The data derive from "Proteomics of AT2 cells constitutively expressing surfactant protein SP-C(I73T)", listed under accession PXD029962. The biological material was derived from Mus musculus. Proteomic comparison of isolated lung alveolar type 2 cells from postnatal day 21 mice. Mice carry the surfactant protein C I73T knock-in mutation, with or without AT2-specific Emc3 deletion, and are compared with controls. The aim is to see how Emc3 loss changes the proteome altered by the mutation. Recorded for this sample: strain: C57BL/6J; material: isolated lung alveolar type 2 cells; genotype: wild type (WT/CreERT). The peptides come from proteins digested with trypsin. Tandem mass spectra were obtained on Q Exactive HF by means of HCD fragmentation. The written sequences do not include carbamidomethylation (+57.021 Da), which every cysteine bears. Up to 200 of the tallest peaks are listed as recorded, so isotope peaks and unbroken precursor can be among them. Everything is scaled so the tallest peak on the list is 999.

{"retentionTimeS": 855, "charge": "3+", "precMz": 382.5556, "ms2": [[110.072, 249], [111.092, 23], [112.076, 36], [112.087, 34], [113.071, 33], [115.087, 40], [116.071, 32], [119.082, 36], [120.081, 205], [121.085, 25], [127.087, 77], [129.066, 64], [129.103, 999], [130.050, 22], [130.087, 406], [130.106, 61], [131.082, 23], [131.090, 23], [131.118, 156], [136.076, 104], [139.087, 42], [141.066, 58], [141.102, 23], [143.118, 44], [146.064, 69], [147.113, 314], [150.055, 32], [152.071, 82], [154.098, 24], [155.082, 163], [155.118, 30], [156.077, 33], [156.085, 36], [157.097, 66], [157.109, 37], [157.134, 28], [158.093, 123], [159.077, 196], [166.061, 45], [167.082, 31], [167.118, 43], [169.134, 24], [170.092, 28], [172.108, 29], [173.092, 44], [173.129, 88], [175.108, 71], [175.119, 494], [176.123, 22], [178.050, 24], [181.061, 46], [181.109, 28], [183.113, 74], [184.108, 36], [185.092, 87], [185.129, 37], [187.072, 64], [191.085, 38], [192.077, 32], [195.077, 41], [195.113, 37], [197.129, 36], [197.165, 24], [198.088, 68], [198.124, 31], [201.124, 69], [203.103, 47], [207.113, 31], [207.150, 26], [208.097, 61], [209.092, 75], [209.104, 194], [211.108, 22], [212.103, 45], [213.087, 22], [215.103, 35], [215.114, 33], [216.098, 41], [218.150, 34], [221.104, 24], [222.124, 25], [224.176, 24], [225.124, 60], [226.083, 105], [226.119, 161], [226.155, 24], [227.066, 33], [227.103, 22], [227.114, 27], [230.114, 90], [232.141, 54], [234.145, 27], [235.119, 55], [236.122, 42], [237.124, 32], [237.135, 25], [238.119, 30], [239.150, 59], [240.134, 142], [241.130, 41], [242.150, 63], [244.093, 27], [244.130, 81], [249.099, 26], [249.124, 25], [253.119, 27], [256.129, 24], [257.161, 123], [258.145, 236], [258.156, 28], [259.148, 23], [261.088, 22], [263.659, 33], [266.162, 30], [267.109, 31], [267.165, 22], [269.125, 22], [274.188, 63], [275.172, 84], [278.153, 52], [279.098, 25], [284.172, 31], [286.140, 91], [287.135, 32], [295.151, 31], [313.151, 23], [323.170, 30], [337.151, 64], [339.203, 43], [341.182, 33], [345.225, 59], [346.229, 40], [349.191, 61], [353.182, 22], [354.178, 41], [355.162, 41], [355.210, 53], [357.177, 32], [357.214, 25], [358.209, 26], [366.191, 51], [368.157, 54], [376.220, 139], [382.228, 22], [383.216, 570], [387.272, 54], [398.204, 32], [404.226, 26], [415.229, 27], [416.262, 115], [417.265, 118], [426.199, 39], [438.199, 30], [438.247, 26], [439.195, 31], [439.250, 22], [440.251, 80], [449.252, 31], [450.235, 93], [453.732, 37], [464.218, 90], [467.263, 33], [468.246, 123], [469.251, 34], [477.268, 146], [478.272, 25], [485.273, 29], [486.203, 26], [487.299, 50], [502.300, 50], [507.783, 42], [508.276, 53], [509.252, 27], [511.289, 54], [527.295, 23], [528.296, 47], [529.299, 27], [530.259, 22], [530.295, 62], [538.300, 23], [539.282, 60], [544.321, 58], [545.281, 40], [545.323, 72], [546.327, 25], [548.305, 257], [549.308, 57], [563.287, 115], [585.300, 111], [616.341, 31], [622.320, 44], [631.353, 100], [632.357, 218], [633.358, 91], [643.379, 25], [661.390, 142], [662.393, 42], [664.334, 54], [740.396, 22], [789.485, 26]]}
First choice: LQDKLATTQK (0.99)
Formula: C49H88N14O17
Calculated mass: 1144.6452 Da
Precursor mass error: -0.2 ppm
Organism: Mus musculus
Stretches of unproven order: L1-Q2
Peak identities: 147.113 y1, 275.172 y2, 376.220 y3, 477.268 y4, 548.305 y5, 661.390 y6, 789.485 y7, 242.150 b2, 357.177 b3, 485.273 b4, 129.103 y1-H2O, 130.087 y1-NH3, 257.161 y2-H2O, 258.145 y2-NH3, 358.209 y3-H2O, 530.295 y5-H2O, 643.379 y6-H2O, 507.783 y9-H2O 2+, 508.276 y9-NH3 2+, 225.124 b2-NH3, 467.263 b4-H2O, 468.246 b4-NH3, 357.214 internal DKL, 130.106 y1-H2O iso1, 131.090 y1-NH3 iso1, 259.148 y2-NH3 iso1, 469.251 b4-NH3 iso1, 478.272 y4 iso1, 549.308 y5 iso1, 662.393 y6 iso1